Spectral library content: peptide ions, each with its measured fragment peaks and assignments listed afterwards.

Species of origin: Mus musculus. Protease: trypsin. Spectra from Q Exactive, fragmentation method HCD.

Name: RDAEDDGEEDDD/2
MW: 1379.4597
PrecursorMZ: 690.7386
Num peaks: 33
102.056 51 imm. E
129.103 14
134.045 19 y1
147.113 19
161.092 8
174.419 9
203.067 10
215.103 15
231.061 67 y2-18
246.182 10
248.161 15
249.072 46 y2
342.093 17 int EDD-18
344.147 47
347.228 15
360.105 12 int EDD
391.797 9
407.107 9
472.214 21 b4
491.191 15
514.654 9
544.263 10
563.323 21
565.687 9
575.346 16
587.242 19 b5
628.312 9
702.266 64 b6
759.291 57 b7
888.330 100 b8
1017.383 40 b9
1018.373 15
1132.401 35 b10
Assignment confidence: 99%

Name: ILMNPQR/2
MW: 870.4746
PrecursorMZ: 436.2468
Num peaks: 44
70.066 26 imm. P
72.082 20
74.061 3
74.513 3
84.045 5 imm. Q-17
84.081 13
86.097 100 imm. L/I
88.040 2
92.328 5
92.333 3
101.072 4 imm. Q
104.053 3 imm. M
110.072 16
110.589 2
115.087 3
120.081 5
123.116 2
129.103 13
130.087 4
136.076 24
147.006 2
147.113 5
159.077 3
159.092 4
173.129 2
175.119 23 y1
199.181 35 a2
226.120 3 int PQ
227.176 10 b2
253.076 27
264.316 2
278.156 3
281.070 14
315.204 3
315.697 2
331.658 2
340.198 3
400.231 10 y3
405.209 8
505.622 3
514.273 12 y4
591.290 11
645.315 30 y5
758.397 4 y6
Assignment confidence: 99%

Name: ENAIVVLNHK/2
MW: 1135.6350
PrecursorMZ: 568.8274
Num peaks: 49
79.266 5
84.045 23 imm. E-18
84.082 35 imm. K-17
86.097 100 imm. L/I
91.073 7
92.327 12
92.332 14
93.866 5
101.071 6
102.055 11 a1
110.072 48 imm. H
120.081 26
123.691 6
129.103 24 y1-18
130.087 7 y1-17
136.076 48
147.113 24 y1
156.357 6
175.119 24
193.097 10
201.122 8
221.093 9
223.108 7
226.083 23 b2-18
232.139 7
240.134 7
242.265 7
244.094 27 b2
244.165 24
269.125 6
284.172 23 y2
297.119 29 b3-18
305.162 9
315.131 30 b3
318.228 6
382.206 10
383.192 6
398.215 10 y3
410.203 10 b4-18
411.178 6
511.300 13 y4
547.836 6
564.315 7
610.367 11 y5
665.795 7
692.413 9 y6-17
700.208 6
709.437 44 y6
822.510 7
Assignment confidence: 99%

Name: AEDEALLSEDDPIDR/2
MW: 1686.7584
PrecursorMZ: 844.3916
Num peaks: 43
147.113 3
173.094 4 a2
175.119 25 y1
183.113 6
185.054 3
196.142 3
198.604 3
200.139 3
201.087 22 b2
204.073 3
245.078 18 int ED
263.082 7
298.107 6 b3-18
316.113 51 b3
332.037 4
382.126 6
387.156 5
387.924 4
416.605 4
427.146 8 b4-18
429.200 6 int DEAL
431.787 5
445.154 8 b4
466.258 5
468.508 5
468.579 5
483.258 5 y4-17
498.180 7 b5-18
500.284 92 y4
513.221 8
516.191 22 b5
601.283 7 a6
615.307 10 y5
629.273 9 b6
630.287 6
707.562 6
835.420 11
859.383 27 y7
944.499 6
946.410 100 y8
1059.489 67 y9
1172.581 40 y10
1243.609 14 y11
Assignment confidence: 99%